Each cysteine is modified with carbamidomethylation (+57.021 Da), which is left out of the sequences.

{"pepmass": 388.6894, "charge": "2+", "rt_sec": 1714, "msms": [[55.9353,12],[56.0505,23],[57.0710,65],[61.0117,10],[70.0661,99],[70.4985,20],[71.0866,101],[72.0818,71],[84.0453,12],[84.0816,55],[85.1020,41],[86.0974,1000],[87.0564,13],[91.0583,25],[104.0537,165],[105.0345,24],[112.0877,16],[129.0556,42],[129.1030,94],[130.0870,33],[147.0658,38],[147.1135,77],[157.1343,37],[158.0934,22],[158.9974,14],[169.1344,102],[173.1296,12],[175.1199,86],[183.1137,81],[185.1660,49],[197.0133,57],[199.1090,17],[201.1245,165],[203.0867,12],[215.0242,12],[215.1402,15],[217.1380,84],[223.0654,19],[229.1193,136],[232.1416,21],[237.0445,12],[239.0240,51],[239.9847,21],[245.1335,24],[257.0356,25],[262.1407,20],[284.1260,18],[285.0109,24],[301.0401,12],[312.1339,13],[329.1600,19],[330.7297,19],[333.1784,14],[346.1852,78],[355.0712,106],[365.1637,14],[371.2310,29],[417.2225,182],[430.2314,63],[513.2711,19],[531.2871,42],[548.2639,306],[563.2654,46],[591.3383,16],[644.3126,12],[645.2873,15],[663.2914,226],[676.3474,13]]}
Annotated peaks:
- 175.1199: y1 +R
- 232.1416: y2 +G
- 346.1852: y3 +N
- 417.2225: y4 +A
- 548.2639: y5 +M
- 663.2914: y6 +D
- 229.1193: b2 +LD
- 158.0934: y1-NH3
- 329.1600: y3-NH3
- 645.2873: y6-H2O
- 201.1245: a2
- 203.0867: internal MA
- 86.0974: imm L/I
- 87.0564: imm N
- 104.0537: imm M
- 112.0877: imm R-NH3
Proposed sequence: LDMANGR
Conf.: 0.99
Formula: C30H53N11O11S; Calculated monoisotopic mass: 775.3647 Da; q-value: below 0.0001; Precursor neutral mass: 775.364 Da; Order not shown by the fragments: none

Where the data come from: The digest was prepared with trypsin. For these measurements the instrument was Q Exactive.